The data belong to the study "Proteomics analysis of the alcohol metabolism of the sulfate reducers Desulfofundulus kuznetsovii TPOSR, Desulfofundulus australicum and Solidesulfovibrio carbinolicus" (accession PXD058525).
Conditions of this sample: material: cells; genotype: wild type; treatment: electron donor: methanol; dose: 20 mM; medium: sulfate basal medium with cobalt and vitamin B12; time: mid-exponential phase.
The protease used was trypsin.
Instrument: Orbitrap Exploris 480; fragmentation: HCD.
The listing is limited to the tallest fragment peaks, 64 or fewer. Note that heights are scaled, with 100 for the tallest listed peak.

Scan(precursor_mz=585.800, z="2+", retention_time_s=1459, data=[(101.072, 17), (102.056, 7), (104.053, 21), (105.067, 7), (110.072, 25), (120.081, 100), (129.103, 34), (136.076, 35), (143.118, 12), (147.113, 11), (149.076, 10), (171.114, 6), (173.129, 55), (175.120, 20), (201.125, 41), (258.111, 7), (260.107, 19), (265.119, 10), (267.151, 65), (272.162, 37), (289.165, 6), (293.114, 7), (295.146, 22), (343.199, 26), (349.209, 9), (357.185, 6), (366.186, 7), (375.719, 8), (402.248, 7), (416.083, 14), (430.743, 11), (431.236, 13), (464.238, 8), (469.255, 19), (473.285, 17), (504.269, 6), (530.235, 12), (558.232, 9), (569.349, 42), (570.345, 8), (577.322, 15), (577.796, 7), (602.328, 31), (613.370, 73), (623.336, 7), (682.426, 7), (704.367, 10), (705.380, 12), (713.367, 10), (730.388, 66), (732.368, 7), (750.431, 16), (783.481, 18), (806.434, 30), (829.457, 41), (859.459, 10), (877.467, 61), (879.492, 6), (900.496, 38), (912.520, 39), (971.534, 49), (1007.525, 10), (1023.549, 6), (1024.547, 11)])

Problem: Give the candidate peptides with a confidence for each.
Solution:
  YEQHPELVR, 98%

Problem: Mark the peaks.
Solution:
175.120	y1
613.370	y5
750.431	y6
375.719	y6^2
1007.525	y8
504.269	y8^2
293.114	b2
558.232	b4
430.743	y7-H2O^2
431.236	y7-NH3^2
265.119	a2
530.235	a4
101.072	immonium Q
102.056	immonium E
110.072	immonium H
136.076	immonium Y

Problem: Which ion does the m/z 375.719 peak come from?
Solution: At m/z 375.719: y6^2, corresponding to the last 6 residues (HPELVR), charge 2+.

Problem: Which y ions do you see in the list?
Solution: y1, y5, y6 and y8.